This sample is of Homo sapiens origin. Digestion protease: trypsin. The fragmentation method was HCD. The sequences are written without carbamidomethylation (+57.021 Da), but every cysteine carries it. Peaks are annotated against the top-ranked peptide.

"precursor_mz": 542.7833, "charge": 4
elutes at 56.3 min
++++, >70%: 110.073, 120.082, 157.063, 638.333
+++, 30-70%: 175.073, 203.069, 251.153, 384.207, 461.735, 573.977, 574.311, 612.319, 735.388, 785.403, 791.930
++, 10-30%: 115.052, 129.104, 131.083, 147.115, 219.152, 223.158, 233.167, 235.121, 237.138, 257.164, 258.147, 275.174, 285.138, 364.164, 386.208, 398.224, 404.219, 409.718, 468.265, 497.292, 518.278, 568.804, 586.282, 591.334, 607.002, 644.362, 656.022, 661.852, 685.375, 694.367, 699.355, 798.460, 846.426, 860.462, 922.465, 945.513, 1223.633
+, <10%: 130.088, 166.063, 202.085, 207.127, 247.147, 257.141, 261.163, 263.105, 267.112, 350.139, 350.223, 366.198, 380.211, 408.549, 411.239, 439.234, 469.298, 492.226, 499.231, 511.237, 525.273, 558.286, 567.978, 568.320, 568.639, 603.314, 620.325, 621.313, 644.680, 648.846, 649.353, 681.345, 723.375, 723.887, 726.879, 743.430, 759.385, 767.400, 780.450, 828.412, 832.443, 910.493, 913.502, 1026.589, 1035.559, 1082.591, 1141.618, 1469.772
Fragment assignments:
* 147.115 = y1
* 275.174 = y2
* 404.219 = y3
* 638.333 = y5
* 785.403 = y6
* 922.465 = y7
* 461.735 = y7(2+)
* 1035.559 = y8
* 518.278 = y8(2+)
* 568.804 = y9(2+)
* 1223.633 = y10
* 612.319 = y10(2+)
* 408.549 = y10(3+)
* 661.852 = y11(2+)
* 1469.772 = y12
* 735.388 = y12(2+)
* 791.930 = y13(2+)
* 860.462 = y14(2+)
* 573.977 = y14(3+)
* 607.002 = y15(3+)
* 656.022 = y16(3+)
* 694.367 = y17(3+)
* 203.069 = b2
* 350.139 = b3
* 699.355 = b6
* 846.426 = b7
* 129.104 = y1-18
* 130.088 = y1-17
* 257.164 = y2-18
* 258.147 = y2-17
* 386.208 = y3-18
* 620.325 = y5-18
* 767.400 = y6-18
* 603.314 = y10-18(2+)
* 726.879 = y12-17(2+)
* 681.345 = b6-18
* 828.412 = b7-18
* 558.286 = b10-18(2+)
* 175.073 = a2
* 723.375 = precursor(3+)
* 207.127 = internal PH-28
* 219.152 = internal FV-28
* 223.158 = internal HL-28
* 233.167 = internal LF-28
* 235.121 = internal PH
* 237.138 = internal VH
* 247.147 = internal FV
* 251.153 = internal HL
* 257.141 = internal HF-28
* 261.163 = internal LF
* 263.105 = internal N(+0.98)F
* 267.112 = internal HE
* 285.138 = internal HF
* 350.223 = internal VHL
* 364.164 = internal PHE
* 384.207 = internal FVH
* 398.224 = internal HLF
* 439.234 = internal STLH
* 492.226 = internal PHEQ
* 497.292 = internal FVHL
* 511.237 = internal FPHE
* 110.073 = H immonium
* 120.082 = F immonium
* 574.311 = y14(3+) M+1
Best candidate: SN(+0.98)FVHLFVSTLHFPHEQK (99%)
PTMs: deamidation on N2
Formula: C102H146N26O27
Calculated mass: 2167.0851 Da
Mass error: +8.8 ppm
Bond coverage: 16 of 17
Protein's organism: Homo sapiens
Order not fixed by the main ion series: P14-H15